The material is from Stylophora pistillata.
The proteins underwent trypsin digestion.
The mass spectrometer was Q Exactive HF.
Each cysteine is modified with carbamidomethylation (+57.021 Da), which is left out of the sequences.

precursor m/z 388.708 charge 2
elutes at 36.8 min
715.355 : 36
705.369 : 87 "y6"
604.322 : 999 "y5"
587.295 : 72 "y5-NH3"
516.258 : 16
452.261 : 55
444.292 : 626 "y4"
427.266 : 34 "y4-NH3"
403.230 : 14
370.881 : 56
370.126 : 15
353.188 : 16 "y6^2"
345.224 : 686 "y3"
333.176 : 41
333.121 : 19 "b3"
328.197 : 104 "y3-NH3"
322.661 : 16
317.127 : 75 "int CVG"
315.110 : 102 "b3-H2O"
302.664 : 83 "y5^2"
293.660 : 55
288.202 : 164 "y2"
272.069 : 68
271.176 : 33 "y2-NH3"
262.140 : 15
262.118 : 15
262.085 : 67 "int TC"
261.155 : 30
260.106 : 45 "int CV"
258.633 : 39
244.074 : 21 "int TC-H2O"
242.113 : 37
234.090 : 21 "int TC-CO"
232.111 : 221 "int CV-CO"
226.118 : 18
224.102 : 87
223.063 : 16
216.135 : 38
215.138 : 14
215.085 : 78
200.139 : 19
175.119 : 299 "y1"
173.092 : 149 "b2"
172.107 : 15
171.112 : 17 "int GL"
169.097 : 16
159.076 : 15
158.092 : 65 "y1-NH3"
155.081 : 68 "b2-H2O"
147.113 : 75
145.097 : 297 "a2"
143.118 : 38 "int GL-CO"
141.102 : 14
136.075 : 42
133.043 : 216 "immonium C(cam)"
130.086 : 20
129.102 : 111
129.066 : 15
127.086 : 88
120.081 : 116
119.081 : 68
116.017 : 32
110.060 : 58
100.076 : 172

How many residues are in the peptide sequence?
It has 7 residues.

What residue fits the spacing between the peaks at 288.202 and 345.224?
Subtraction gives 57.022, which matches the residue mass of glycine (G) (57.021).

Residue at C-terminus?
It is arginine (R).

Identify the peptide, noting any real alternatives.
  ATCVGLR 99%

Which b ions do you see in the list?
b2 and b3.